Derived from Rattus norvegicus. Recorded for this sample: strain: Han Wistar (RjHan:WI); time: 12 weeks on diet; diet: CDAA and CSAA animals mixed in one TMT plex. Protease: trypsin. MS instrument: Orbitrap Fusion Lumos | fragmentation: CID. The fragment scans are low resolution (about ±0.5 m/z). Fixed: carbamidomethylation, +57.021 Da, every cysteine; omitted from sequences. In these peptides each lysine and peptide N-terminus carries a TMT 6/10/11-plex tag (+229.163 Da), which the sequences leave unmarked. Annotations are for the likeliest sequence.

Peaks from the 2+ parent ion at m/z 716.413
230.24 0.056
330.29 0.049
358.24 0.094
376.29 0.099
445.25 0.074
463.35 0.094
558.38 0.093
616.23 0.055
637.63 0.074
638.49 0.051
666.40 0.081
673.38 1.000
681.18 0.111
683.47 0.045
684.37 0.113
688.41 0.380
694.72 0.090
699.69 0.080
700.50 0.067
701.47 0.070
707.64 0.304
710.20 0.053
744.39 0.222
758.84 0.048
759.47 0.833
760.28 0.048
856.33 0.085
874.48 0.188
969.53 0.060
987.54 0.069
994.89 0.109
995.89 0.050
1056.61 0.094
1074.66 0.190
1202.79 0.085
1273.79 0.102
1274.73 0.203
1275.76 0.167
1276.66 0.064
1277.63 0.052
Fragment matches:
376.29 y1
463.35 y2
688.41 y4
759.47 y5
874.48 y6
987.54 y7
1074.66 y8
358.24 b1
445.25 b2
558.38 b3
673.38 b4
744.39 b5
1056.61 b8
330.29 a1
707.64 precursor-H2O^2+
760.28 y5 isotope
Candidate sequences:
1) QSIDAPQSK: confident
Theoretical neutral mass: 1430.8135 Da | Explained intensity: 66% | Cleavages seen: 7 of 8 | Protein match: 2,4-dienoyl-CoA reductase [(3E)-enoyl-CoA-producing], mitochondrial (Decr1, Q64591) | Location: 34-42 | Taxon: Rattus norvegicus | Order not shown by the fragments: P6-Q7